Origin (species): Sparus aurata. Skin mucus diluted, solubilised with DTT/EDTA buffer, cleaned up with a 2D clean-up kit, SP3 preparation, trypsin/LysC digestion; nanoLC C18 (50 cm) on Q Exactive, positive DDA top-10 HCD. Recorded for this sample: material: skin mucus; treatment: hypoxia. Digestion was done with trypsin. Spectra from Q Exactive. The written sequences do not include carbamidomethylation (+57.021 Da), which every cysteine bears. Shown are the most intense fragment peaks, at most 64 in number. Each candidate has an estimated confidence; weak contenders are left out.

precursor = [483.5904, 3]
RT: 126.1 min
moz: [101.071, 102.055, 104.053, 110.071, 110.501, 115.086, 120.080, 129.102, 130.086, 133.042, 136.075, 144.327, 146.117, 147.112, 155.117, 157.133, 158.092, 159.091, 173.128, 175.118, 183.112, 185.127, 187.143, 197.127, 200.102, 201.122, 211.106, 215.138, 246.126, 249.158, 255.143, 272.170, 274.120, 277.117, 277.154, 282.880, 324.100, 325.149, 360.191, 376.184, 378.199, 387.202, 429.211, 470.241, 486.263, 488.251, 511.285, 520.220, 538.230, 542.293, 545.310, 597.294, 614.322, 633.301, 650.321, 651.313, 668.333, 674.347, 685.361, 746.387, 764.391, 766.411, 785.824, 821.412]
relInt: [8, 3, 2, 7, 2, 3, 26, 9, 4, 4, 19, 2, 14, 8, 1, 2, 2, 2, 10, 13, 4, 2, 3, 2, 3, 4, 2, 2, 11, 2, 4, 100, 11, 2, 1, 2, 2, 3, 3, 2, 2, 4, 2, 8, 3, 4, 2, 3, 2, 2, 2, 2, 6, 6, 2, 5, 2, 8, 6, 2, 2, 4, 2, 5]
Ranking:
  CILTYLAQVDPR	confident
Modified residues: only the fixed ones
Calculated monoisotopic mass: 1447.7493 Da
Backbone bonds with an ion: 9 of 11
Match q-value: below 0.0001
Protein match: START domain-containing protein 10 (STARD10, A0A671VT45)
Location: 230-241
Taxon: Sparus aurata
Observed mass: 1447.749 Da
Stretches of unproven order: C1-I2, V9-D10
Labelled peaks: 175.118 y1; 272.170 y2; 486.263 y4; 614.322 y5; 685.361 y6; 274.120 b2; 387.202 b3; 488.251 b4; 651.313 b5; 764.391 b6; 158.092 y1-NH3; 255.143 y2-NH3; 597.294 y5-NH3; 668.333 y6-NH3; 470.241 b4-H2O; 633.301 b5-H2O; 746.387 b6-H2O; 133.042 a1; 246.126 a2; 157.133 internal LA-CO; 185.127 internal LA; 187.143 internal LT-CO; 197.127 internal LT-H2O; 200.102 internal AQ; 215.138 internal LT; 249.158 internal YL-CO; 277.154 internal YL; 360.191 internal LTY-H2O; 378.199 internal LTY; 101.071 Q immonium; 136.075 Y immonium